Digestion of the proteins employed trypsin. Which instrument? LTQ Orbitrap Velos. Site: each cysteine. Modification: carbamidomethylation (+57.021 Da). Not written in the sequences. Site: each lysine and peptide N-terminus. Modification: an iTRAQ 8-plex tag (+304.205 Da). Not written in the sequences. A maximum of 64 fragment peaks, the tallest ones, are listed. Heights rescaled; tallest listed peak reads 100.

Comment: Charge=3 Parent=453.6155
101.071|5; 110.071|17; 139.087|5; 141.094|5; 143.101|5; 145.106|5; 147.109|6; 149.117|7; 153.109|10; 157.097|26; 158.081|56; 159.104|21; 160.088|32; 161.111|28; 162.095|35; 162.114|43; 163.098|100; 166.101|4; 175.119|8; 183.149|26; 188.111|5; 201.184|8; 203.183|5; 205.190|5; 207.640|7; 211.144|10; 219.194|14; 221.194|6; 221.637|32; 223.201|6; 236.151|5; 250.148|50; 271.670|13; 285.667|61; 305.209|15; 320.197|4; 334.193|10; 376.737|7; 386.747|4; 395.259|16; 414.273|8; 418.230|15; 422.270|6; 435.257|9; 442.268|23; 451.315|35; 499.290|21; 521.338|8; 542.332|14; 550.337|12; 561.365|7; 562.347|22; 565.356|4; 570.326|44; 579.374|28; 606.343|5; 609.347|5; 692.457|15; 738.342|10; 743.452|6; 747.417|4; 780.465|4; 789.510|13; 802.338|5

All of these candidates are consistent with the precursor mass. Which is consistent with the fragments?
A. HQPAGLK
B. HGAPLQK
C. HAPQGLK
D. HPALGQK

B = HGAPLQK. Matched b and y ions: 9 for A, 13 for B, 3 for C and 5 for D.

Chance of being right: 0.99
What each peak is:
ion	m/z
imm(Q)	101.071
imm(H)	110.071
PL-CO internal	183.149
PL internal	211.144
b1++	221.637
b2++	250.148
b3++	285.667
cleaved tag	305.209
b4++	334.193
y4-NH3++	386.747
y4++	395.259
a1	414.273
b1	442.268
y1	451.315
b2	499.290
a3	542.332
y2-H2O	561.365
y2-NH3	562.347
b3	570.326
y2	579.374
y3	692.457
b5	780.465
y4	789.510